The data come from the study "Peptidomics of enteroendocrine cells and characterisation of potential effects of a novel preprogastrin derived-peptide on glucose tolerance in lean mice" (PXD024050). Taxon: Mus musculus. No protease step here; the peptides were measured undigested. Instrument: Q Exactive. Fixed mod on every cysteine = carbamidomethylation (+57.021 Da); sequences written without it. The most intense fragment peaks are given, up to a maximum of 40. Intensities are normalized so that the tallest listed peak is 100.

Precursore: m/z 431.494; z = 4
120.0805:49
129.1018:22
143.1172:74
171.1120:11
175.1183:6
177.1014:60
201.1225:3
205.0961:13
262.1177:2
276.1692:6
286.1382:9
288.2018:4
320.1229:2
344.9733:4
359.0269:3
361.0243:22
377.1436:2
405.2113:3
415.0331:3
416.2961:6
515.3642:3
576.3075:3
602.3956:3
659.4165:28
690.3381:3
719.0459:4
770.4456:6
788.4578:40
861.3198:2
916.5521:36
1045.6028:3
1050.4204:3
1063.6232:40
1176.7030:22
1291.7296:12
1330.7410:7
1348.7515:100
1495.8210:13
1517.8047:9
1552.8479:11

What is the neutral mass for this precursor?
By the relation M = (m/z − 1.00728) × 4, M is 1721.947 Da.

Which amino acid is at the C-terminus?
Arginine (R).

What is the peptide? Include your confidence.
GIGFGDIFKEGSVKLR
Certainty: firm, 99%

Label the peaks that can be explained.
120.0805	imm. F
143.1172	a2
171.1120	b2
175.1183	y1
177.1014	internal GF-28
205.0961	internal GF
262.1177	internal GFG
276.1692	internal FK
286.1382	internal GDI
288.2018	y2
320.1229	internal FGD
377.1436	internal GFGD
405.2113	internal FKE
416.2961	y3
515.3642	y4
602.3956	y5
659.4165	y6
770.4456	y7-18
788.4578	y7
916.5521	y8
1045.6028	y9-18
1063.6232	y9
1176.7030	y10
1291.7296	y11
1330.7410	y12-18
1348.7515	y12
1495.8210	y13
1552.8479	y14

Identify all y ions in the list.
y1, y2, y3, y4, y5, y6, y7, y8, y9, y10, y11, y12, y13 and y14.

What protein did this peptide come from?
CD2-associated protein (Cd2ap, Q9JLQ0), residues 213 to 228.

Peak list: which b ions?
b2.

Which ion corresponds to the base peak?
The peak at m/z 1348.7515 is y12: the last 12 residues (GDIFKEGSVKLR), charge 1+.